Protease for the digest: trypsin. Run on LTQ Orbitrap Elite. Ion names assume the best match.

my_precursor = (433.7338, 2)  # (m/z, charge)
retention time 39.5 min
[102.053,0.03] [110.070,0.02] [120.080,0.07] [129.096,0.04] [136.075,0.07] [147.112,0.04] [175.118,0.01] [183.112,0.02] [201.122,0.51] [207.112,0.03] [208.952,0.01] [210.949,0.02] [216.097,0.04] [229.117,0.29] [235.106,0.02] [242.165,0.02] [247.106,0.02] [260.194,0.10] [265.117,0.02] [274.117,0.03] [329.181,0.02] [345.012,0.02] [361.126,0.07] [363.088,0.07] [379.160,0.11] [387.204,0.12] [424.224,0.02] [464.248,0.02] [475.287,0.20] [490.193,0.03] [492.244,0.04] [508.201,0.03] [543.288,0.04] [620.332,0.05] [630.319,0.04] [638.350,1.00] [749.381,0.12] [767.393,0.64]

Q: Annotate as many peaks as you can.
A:
147.112	y_1
260.194	y_2
475.287	y_4
638.350	y_5
767.393	y_6
229.117	b_2
620.332	y_5-H2O
749.381	y_6-H2O
201.122	a_2
216.097	int(SQ)
329.181	int(SQL)
379.160	int(YSQ)
492.244	int(YSQL)
508.201	int(EYSQ)
136.075	immonium Y

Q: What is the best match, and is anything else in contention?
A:
- VEYSQLK [99%]